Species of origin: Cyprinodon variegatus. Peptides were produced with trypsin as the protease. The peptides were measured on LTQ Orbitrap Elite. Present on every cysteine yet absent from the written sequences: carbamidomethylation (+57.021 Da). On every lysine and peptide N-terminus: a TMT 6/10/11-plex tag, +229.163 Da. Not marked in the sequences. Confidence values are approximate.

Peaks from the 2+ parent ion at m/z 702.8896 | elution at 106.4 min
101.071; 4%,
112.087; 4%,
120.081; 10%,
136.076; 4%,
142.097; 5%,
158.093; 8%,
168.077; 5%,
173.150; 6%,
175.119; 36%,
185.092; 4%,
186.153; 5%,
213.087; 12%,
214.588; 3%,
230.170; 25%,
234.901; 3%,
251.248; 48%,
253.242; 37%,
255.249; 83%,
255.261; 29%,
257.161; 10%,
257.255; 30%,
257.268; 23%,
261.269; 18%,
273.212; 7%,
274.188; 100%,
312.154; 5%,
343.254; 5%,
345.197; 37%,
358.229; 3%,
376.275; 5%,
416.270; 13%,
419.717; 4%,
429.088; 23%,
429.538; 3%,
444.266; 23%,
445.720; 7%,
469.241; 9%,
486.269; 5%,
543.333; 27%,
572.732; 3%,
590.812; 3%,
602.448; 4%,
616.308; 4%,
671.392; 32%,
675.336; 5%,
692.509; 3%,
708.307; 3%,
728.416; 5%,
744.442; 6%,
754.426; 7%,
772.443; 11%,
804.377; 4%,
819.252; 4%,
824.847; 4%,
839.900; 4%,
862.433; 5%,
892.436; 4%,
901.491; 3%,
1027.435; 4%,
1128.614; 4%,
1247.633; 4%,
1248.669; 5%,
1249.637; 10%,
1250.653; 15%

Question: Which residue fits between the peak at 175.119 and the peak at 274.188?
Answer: The match is valine (V): gap 99.069, residue mass 99.068.

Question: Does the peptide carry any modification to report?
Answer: Negative.

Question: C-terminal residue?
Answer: Arginine, i.e. R.

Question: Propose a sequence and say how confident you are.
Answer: DVVQTFPDVR (very high, 99%)

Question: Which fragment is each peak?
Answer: y1 (175.119), y2 (274.188), y4 (486.269), b1 (345.197), b2 (444.266), b3 (543.333), b4 (671.392), b5 (772.443), y1-NH3 (158.093), y2-NH3 (257.161), y4-NH3 (469.241), y5-NH3 (616.308), b5-H2O (754.426), b6-H2O (901.491), a2 (416.270), a5 (744.442), PD-CO internal (185.092), PD internal (213.087), PDV internal (312.154), immonium Q (101.071), immonium R-NH3 (112.087), immonium F (120.081), cleaved tag (230.170)

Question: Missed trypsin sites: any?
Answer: None.